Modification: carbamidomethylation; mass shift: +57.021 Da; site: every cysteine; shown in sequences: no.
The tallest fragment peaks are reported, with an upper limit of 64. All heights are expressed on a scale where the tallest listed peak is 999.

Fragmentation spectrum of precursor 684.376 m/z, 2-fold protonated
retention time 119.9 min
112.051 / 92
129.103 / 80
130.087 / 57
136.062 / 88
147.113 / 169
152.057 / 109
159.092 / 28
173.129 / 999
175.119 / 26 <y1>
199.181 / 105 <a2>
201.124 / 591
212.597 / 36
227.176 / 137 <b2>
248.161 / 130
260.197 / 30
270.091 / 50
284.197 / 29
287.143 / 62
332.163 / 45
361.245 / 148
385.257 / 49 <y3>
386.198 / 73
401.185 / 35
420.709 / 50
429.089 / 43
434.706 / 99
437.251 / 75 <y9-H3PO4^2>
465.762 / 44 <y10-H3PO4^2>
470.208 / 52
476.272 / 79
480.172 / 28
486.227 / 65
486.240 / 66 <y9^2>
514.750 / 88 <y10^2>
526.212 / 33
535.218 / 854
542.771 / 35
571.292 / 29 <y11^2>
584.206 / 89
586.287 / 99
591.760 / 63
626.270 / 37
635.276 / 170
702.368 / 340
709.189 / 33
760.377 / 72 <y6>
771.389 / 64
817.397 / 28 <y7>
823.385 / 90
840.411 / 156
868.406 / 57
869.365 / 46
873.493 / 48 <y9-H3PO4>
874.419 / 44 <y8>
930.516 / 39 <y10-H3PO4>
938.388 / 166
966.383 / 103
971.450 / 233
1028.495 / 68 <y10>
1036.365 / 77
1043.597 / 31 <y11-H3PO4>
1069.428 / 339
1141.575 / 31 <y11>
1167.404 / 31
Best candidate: LLLGPGGPPT(ph)PLR (confidence 0.90)
Modified residues: phosphorylation on T10
Theoretical neutral mass: 1366.7374 Da
Backbone bonds with an ion: 8 of 12
Source protein: Protein shisa-7 (SHISA7, A6NL88)
Protein's organism: Homo sapiens
Precursor neutral mass: 1366.737 Da
Termini: one end was not made by the enzyme

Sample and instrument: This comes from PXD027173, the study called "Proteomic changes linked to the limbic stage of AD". Organism of origin: Homo sapiens. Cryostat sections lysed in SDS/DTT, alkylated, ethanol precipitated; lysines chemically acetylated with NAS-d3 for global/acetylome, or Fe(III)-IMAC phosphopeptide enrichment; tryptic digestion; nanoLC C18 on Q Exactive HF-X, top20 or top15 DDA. Recorded for this sample: material: brain tissue, entorhinal cortex; clinical group: Alzheimer's disease (Braak stage III-IV); extract: Fe(III)-IMAC phosphopeptide enrichment. Enzyme used for proteolysis: trypsin. Acquired with HCD fragmentation.